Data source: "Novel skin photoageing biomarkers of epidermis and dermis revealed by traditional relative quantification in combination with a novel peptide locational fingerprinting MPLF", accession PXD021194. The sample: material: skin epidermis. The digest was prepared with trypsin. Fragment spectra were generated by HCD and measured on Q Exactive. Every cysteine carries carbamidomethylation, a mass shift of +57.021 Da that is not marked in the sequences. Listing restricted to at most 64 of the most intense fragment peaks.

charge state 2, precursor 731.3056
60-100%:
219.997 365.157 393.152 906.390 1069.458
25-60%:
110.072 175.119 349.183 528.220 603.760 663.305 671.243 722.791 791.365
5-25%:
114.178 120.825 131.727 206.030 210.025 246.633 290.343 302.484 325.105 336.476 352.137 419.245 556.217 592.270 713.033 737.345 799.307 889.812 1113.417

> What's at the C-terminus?
Arginine, i.e. R.

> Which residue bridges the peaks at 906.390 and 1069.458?
gap=163.068; residue=tyrosine (Y); residue mass=163.063

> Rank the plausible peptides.
[Gln->pyro-Glu]-QGSHYDQAQDSSR
Probability: 99%

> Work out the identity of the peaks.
{"393.152": "b4", "1069.458": "y9", "365.157": "a4", "906.390": "y8", "671.243": "b6", "110.072": "imm(H)", "349.183": "y3", "791.365": "y7", "663.305": "y6", "528.220": "a5", "603.760": "y10^2+", "175.119": "y1", "722.791": "precursor-17^2+", "1113.417": "b10", "556.217": "b5", "799.307": "b7", "592.270": "y5"}